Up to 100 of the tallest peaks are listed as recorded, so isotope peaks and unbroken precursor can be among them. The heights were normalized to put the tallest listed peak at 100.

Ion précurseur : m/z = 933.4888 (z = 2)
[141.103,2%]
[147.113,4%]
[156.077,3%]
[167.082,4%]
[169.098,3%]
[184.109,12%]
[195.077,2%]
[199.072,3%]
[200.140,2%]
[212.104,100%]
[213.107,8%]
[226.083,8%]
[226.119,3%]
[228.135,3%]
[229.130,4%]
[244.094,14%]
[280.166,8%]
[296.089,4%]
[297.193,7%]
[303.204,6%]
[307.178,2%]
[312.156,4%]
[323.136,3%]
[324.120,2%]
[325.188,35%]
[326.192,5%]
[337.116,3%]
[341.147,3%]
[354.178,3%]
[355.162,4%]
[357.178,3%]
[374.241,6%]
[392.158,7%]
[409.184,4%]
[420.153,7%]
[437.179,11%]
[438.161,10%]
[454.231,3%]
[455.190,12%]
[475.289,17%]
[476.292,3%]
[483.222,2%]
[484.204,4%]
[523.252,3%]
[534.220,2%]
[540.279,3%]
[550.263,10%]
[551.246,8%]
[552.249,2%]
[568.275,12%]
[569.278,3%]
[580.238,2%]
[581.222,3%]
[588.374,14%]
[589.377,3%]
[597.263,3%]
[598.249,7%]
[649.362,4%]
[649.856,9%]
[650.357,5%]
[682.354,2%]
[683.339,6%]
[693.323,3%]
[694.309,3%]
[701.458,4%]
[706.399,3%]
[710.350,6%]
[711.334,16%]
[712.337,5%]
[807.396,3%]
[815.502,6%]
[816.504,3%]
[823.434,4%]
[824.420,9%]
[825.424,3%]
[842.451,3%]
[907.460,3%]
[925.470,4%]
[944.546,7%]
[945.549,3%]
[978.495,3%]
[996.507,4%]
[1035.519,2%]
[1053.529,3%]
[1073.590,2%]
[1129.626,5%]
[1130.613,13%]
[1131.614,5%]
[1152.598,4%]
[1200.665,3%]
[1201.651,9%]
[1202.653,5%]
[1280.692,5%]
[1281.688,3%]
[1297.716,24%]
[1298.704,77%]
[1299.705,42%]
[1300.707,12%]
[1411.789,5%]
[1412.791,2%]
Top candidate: ENPNLPAGQ[+0.9840]ENIITAGVK
Probability correct: 0.99
PTMs: deamidation on Q9; Cleavages seen: 15 of 17; Neutral mass: 1864.963 Da
Matched peaks: 147.113 y1, 303.204 y3, 374.241 y4, 475.289 y5, 588.374 y6, 701.458 y7, 815.502 y8, 944.546 y9, 1073.590 y10, 1130.613 y11, 1201.651 y12, 1298.704 y13, 649.856 y13++, 1411.789 y14, 706.399 y14++, 244.094 b2, 341.147 b3, 455.190 b4, 568.275 b5, 1280.692 y13-H2O, 226.083 b2-H2O, 323.136 b3-H2O, 324.120 b3-NH3, 437.179 b4-H2O, 438.161 b4-NH3, 550.263 b5-H2O, 551.246 b5-NH3, 540.279 a5, 141.103 internal PA-CO, 169.098 internal PA, 184.109 internal NP-CO, 200.140 internal NL-CO, 212.104 internal NP, 226.119 internal PAG, 228.135 internal NL, 325.188 internal PNL, 355.162 internal PAGQ[+0.9840], 357.178 internal ENI, 484.204 internal PAGQ[+0.9840]E, 598.249 internal PAGQ[+0.9840]EN, 213.107 internal NP 13C, 326.192 internal PNL 13C, 476.292 y5 13C, 552.249 b5-NH3 13C, 569.278 b5 13C, 589.377 y6 13C, 650.357 y13++ 13C, 816.504 y8 13C, 945.549 y9 13C, 1131.614 y11 13C, 1202.653 y12 13C, 1281.688 y13-H2O 13C, 1299.705 y13 13C, 1300.707 y13 13C2, 1412.791 y14 13C

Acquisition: The proteins had been digested by trypsin. Mass spectrometer Orbitrap Fusion Lumos, fragmentation HCD.